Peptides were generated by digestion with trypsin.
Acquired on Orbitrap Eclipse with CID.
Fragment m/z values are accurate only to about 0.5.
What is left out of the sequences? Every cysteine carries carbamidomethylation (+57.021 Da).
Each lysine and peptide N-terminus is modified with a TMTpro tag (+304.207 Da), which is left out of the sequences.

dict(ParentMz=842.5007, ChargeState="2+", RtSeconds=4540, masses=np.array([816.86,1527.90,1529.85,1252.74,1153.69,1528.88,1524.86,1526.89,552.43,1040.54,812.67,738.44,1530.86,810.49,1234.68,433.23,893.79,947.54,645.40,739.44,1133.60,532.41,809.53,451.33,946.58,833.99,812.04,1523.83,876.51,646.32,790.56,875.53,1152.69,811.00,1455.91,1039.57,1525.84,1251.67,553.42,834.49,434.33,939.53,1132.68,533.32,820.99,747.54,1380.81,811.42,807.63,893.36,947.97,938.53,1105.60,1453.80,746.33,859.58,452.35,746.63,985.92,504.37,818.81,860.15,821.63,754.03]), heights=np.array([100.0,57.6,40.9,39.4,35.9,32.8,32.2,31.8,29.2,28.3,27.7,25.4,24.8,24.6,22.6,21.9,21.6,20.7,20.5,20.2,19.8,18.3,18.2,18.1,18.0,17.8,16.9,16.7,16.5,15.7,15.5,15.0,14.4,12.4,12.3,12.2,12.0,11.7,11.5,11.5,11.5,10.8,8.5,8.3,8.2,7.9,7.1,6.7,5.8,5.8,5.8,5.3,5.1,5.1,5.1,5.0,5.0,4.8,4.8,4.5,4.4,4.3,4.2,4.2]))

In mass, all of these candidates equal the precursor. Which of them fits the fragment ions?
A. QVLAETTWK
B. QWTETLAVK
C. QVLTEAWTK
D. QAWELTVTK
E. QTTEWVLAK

C (QVLTEAWTK). Count the b and y ions that match: 9 for A, 4 for B, 15 for C, 6 for D and 3 for E.

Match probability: 99%
Fragment assignments: 433.23 b1; 451.33 y1; 452.35 y1 isotope; 504.37 a2; 532.41 b2; 533.32 b2 isotope; 552.43 y2; 553.42 y2 isotope; 645.40 b3; 738.44 y3; 746.63 b4; 809.53 y4; 875.53 b5; 938.53 y5; 946.58 b6; 1039.57 y6; 1132.68 b7; 1152.69 y7; 1234.68 y8-NH3; 1251.67 y8